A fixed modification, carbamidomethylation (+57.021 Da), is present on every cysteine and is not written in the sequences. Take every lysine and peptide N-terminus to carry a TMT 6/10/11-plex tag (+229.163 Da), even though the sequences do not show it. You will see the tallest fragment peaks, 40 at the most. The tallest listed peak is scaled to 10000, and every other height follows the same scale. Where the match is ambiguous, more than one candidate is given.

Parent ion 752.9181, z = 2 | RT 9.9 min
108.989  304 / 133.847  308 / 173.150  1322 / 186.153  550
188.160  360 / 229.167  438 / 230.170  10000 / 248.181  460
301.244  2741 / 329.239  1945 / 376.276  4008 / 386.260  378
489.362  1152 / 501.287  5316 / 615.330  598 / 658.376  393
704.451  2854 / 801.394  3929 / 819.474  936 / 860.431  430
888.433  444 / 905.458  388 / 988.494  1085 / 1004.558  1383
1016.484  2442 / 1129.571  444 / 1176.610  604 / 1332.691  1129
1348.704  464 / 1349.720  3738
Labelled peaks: 230.170 tag ion; 501.287 b3; 376.276 y1; 801.394 b6; 704.451 y4; 301.244 a1; 1016.484 b8; 329.239 b1; 1004.558 y7; 489.362 y2; 988.494 a8; 819.474 y5; 1176.610 y9; 615.330 b4; 888.433 b7; 1129.571 b9; 860.431 a7; 386.260 b2
Best hit: VGDNADSQIK
Est. probability: 0.99
PTMs: only the fixed ones | Chemical formula: C58[13C]8H111N15[15N]2O22 | Mass error: -5.5 ppm | Explained intensity: 81% | Cleavages seen: 9 of 9 | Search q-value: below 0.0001 | Protein match: H1.0 linker histone (h1-0, Q6NYV3) | Position in protein: 59-68 | Species: Danio rerio | Observed mass: 1503.822 Da | Residues the ladder does not order: none

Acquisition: The specimen is from Danio rerio. Experimental condition: material: testis; time: 21 days exposure. Protein digestion was performed with trypsin. Mass spectrometer: Q Exactive.